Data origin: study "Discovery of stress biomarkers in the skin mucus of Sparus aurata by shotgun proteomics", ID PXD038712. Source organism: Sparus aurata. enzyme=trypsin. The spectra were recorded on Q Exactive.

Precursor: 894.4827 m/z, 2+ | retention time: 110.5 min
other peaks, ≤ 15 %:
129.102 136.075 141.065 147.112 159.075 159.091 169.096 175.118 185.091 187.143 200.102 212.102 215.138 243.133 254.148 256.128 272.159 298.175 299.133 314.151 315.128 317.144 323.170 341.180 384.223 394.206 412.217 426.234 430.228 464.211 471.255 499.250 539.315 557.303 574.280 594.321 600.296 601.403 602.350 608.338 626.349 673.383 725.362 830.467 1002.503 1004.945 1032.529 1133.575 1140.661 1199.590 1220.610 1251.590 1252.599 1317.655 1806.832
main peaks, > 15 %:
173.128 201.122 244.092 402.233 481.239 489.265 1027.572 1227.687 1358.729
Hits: {"GTASIMSIPASVAISPSAK": "99%"}
Mass error: +0.5 ppm | From protein: Protein-glutamine gamma-glutamyltransferase 2 (A0A671URP0) | Location: 73-91 | Neutral mass: 1786.951 Da | Order taken from the database: G1-T2, A3-S4, P9-V12, P16-A18
Peak assignments:
129.102  y1-H2O
141.065  b2-H2O
147.112  y1
159.075  b2
169.096  internal PA
185.091  internal SP
201.122  y2-NH3
212.102  b3-H2O
254.148  internal ASI-H2O
256.128  internal PAS
272.159  internal ASI
298.175  internal SIP
299.133  b4-H2O
317.144  b4
384.223  y4-H2O
402.233  y4
412.217  b5-H2O
426.234  internal PASVA
430.228  b5
471.255  y5-H2O
489.265  y5
539.315  internal PASVAI
602.350  y6
673.383  y7
1027.572  y11
1140.661  y12
1227.687  y13
1358.729  y14